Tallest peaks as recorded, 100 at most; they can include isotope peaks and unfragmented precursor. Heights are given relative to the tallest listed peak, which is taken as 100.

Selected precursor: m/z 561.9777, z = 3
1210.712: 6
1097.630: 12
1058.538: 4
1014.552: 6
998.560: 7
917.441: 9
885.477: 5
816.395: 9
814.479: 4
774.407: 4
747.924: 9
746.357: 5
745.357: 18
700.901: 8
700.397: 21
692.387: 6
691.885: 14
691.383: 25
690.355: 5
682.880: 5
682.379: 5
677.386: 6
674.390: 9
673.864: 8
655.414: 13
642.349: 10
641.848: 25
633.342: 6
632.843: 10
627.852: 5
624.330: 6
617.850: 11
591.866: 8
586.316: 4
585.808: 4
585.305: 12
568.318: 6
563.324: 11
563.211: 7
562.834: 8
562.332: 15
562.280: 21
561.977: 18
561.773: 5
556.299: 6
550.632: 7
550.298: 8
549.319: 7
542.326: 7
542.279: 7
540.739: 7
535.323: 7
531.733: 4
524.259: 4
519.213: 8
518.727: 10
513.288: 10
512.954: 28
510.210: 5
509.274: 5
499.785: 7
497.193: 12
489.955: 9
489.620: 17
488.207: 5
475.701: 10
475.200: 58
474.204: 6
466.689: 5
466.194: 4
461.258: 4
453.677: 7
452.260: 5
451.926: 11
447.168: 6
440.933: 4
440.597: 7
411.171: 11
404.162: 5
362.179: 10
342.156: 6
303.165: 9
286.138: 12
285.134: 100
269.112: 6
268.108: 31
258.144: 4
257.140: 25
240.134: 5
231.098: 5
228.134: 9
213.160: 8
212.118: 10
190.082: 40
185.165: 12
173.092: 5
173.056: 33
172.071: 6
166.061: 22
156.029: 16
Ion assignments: 172.071 is y2-H2O | 173.056 is y2-NH3 | 190.082 is y2 | 240.134 is internal GTV-H2O | 257.140 is a2 | 258.144 is internal GTV | 285.134 is b2 | 286.138 is b2 M+1 | 303.165 is y3 | 342.156 is b3 | 512.954 is y15^3 | 513.288 is y15^3 M+1 | 524.259 is b5-H2O | 556.299 is p-NH3^3 | 561.977 is p^3 | 585.305 is b11^2 | 585.808 is b11^2 M+1 | 632.843 is b12-H2O^2 | 633.342 is b12-H2O^2 M+1 | 641.848 is b12^2 | 642.349 is b12^2 M+1 | 682.379 is b13-H2O^2 | 682.880 is b13-H2O^2 M+1 | 691.383 is b13^2 | 691.885 is b13^2 M+1 | 692.387 is b13^2 M+2 | 700.397 is y14^2 | 700.901 is y14^2 M+1 | 747.924 is b14^2 | 814.479 is y8 | 1014.552 is y10
Leading candidate: FHGTVKAENGKLVING
Est. probability: 0.99
Modified residues: none; Formula: C75H122N22O22; Monoisotopic mass: 1682.9104 Da; Error: +0.5 ppm; Cleavages seen: 9 of 15; Precursor neutral mass: 1682.911 Da

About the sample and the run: The biological material was derived from Homo sapiens. Recorded for this sample: strain: LP-1; material: cell line MHC class I immunopeptides; extract: 20% acetonitrile C18 elution. The workflow contained no protease digestion step. Precursors were fragmented using HCD; instrument: Q Exactive.